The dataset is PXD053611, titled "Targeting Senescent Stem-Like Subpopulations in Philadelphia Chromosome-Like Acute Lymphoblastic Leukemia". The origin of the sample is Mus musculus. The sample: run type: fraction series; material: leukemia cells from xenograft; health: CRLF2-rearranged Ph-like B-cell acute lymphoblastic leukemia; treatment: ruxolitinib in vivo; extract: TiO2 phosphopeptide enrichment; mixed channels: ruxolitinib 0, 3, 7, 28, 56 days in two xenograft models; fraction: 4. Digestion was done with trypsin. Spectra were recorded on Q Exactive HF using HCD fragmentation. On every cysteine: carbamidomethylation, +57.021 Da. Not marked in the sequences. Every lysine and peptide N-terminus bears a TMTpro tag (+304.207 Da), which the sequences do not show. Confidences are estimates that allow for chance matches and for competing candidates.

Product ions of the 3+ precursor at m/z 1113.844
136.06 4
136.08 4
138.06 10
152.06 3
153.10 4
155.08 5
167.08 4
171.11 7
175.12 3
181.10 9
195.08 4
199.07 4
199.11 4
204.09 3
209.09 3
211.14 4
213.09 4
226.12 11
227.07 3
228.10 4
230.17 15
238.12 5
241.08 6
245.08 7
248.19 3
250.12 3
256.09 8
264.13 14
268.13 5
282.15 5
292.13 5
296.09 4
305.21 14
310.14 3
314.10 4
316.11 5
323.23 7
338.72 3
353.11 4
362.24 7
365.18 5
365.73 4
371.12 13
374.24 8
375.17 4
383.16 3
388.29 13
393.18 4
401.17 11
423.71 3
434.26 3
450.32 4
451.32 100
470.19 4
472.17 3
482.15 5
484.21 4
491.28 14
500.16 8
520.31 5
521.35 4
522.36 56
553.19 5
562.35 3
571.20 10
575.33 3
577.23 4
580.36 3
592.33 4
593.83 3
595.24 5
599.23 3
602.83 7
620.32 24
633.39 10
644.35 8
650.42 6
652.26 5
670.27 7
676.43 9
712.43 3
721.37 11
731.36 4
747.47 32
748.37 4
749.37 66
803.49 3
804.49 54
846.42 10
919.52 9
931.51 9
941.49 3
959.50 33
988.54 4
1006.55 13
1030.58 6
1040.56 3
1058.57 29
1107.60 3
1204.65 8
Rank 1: GEEEPLVGS[+79.9663]EDEAVET[+79.9663]PTSDGPQAK
Estimated probability: 99%
Mods: phosphorylation on S9 and phosphorylation on T16
Formula: C122[13C]14H219N29[15N]4O59P2
Monoisotopic mass: 3338.4977 Da
Explained intensity: 68%
Organism: Mus musculus
Peak labels: 451.32 = y1, 749.37 = b4, 522.36 = y2, 804.49 = y5, 959.50 = b6, 747.47 = y4, 1058.57 = b7, 620.32 = b3, 491.28 = b2, 305.21 = intact tag, 1006.55 = y7, 401.17 = internal PTSD, 226.12 = internal PQ, 721.37 = a4, 633.39 = y3-17, 846.42 = b5, 931.51 = a6, 181.10 = internal PT-18, 919.52 = y6, 374.24 = y4^2+, 1204.65 = y9, 644.35 = y10-98^2+, 245.08 = internal ED, 171.11 = internal AV, 602.83 = y9^2+, 362.24 = b1, 650.42 = y3, 1030.58 = a7, 316.11 = internal DEA, 155.08 = internal GP, 211.14 = internal PL, 365.73 = y4-17^2+, 988.54 = y7-18, 592.33 = a3, 199.11 = internal PT, 731.36 = b4-18, 593.83 = y9-18^2+, 1107.60 = y8, 941.49 = b6-18, 1040.56 = b7-18, 227.07 = internal ED-18